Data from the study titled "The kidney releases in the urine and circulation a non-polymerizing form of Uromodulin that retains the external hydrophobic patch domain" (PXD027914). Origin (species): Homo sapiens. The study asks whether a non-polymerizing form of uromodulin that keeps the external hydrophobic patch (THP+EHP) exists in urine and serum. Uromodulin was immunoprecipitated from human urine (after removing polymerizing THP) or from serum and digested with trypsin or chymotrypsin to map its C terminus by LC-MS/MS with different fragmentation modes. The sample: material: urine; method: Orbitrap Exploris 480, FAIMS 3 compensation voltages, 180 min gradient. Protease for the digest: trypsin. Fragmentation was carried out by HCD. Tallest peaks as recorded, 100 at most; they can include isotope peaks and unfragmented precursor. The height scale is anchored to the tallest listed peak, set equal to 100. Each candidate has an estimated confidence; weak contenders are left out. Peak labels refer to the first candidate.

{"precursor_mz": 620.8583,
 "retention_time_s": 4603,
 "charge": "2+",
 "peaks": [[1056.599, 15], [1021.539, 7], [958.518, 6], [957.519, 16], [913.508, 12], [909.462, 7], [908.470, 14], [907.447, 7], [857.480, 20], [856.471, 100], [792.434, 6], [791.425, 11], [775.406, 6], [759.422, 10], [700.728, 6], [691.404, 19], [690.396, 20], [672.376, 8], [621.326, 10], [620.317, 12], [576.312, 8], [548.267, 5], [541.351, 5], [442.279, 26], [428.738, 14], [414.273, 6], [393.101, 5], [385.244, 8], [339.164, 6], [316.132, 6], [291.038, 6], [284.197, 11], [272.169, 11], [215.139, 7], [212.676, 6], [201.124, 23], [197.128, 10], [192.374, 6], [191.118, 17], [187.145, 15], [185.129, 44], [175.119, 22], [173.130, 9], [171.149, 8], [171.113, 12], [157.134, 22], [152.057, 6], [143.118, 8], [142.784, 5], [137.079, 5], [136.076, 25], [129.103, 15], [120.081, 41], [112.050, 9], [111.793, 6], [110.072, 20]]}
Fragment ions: y1 +R at 175.119, y4 +PLG at 442.279, y5 +V at 541.351, y7 +SM at 759.422, y8 +P at 856.471, y8(2+) at 428.738, y9 +T at 957.519, y10 +V at 1056.599, b2 +LA at 185.129, b3 +V at 284.197, b4 +T at 385.244, a2 at 157.134, int AV-CO at 143.118, int AV at 171.113, int VT-CO at 173.130, int VP at 197.128, int VT at 201.124, int PSM at 316.132, y8 iso1 at 857.480, y9 iso1 at 958.518
Sequence: LAVTPSMVPLGR
ID confidence: confident
Also possible: nothing close
Mods: none
Monoisotopic mass: 1239.7009 Da
Mass error: +0.9 ppm
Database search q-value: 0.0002
Protein match: C3 and PZP-like alpha-2-macroglobulin domain-containing protein 8 (CPAMD8, Q8IZJ3)
Location: 547-558
Taxon: Homo sapiens
Neutral mass: 1239.702 Da
Termini: one end was not made by the enzyme